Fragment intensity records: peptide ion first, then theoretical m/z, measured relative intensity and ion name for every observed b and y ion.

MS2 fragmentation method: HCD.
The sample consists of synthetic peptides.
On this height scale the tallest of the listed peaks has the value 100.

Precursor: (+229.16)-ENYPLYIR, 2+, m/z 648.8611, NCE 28
175.119 100 y1
288.203 6 y2
359.213 39 b1
473.256 26 b2
636.319 51 b3
661.403 38 y5
824.466 14 y6
846.456 69 b5
938.509 35 y7
1009.519 60 b6
1122.603 42 b7

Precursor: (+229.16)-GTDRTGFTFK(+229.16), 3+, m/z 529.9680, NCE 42
262.176 4 y2^2
287.192 11 b1
330.187 23 b4^2
376.276 100 y1
380.711 3 b5^2
388.239 15 b2
409.222 5 b6^2
482.756 3 b7^2
503.266 67 b3
523.344 82 y2
533.280 6 b8^2
543.319 29 y7^2
600.832 2 y8^2
606.814 6 b9^2
624.392 61 y3
651.356 4 y9^2
771.460 11 y4
828.482 16 y5
929.529 13 y6
1212.621 3 b9

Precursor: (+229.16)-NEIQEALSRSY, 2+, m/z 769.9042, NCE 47
182.081 11 y1
269.113 10 y2
344.213 33 b1
413.209 1 y7^2
425.214 8 y3
473.256 100 b2
512.246 8 y4
586.340 55 b3
625.330 4 y5
679.367 1 b10^2
696.367 15 y6
714.398 44 b4
825.410 6 y7
843.441 41 b5
914.478 16 b6
953.469 4 y8
1027.562 2 b7
1066.553 6 y9
1114.594 1 b8
1195.595 2 y10

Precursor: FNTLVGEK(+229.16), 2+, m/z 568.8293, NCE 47
262.119 100 b2
363.166 27 b3
376.276 57 y1
505.318 14 y2
562.340 88 y3
661.408 36 y4
774.492 5 y5
875.540 1 y6

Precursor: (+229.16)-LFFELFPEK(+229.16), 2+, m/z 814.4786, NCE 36
343.254 50 b1
376.276 41 y1
490.323 31 b2
505.318 4 y2
602.371 100 y3
637.391 15 b3
749.440 30 y4
766.434 43 b4
862.524 12 y5
879.518 29 b5
991.566 7 y6
1026.586 17 b6
1138.635 6 y7
1252.682 1 b8
1285.703 3 y8